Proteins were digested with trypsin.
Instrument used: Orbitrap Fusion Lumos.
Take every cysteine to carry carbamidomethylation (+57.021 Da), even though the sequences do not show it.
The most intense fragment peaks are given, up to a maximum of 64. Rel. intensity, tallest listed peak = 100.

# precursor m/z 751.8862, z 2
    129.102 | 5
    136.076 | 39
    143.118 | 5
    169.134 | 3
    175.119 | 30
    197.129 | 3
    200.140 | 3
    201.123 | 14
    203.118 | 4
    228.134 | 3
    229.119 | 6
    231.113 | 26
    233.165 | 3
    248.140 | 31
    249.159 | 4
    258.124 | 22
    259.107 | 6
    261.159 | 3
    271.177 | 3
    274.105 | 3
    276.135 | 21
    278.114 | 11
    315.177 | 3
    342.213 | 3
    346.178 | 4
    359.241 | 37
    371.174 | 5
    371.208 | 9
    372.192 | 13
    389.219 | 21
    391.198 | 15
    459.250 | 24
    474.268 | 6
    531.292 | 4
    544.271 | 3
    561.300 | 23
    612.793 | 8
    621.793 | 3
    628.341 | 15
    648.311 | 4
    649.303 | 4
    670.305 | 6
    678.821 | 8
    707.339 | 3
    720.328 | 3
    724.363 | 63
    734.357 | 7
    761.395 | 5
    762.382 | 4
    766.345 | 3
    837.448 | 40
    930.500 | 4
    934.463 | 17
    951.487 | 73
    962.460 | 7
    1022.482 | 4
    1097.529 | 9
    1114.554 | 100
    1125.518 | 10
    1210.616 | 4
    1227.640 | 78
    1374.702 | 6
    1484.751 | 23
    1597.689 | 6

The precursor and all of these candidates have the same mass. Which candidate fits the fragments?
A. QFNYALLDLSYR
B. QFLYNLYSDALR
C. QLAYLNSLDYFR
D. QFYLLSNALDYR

Answer: B
Matched b and y ions stand at 4 for A, 12 for B, 2 for C and 5 for D.

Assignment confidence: very high, 99%
Peak assignments: 1114.55 (y9) | 1227.64 (y10) | 951.49 (y8) | 724.36 (y6) | 837.45 (y7) | 136.08 (Y immonium) | 359.24 (y3) | 248.14 (a2) | 175.12 (y1) | 561.30 (y5) | 258.12 (b2-H2O) | 276.14 (b2) | 389.22 (b3) | 934.46 (y8-NH3) | 391.20 (LYN internal) | 372.19 (b3-NH3) | 278.11 (YN internal) | 371.21 (b3-H2O) | 1097.53 (y9-NH3) | 474.27 (y4) | 259.11 (b2-NH3) | 1374.70 (y11) | 761.40 (b6-H2O) | 1210.62 (y10-NH3) | 648.31 (b5-H2O) | 762.38 (b6-NH3) | 649.30 (b5-NH3) | 342.21 (y3-NH3) | 544.27 (y5-NH3) | 271.18 (y2-NH3) | 233.17 (FL-CO internal) | 200.14 (NL-CO internal) | 228.13 (NL internal) | 707.34 (y6-NH3) | 261.16 (FL internal) | 274.11 (SDA internal)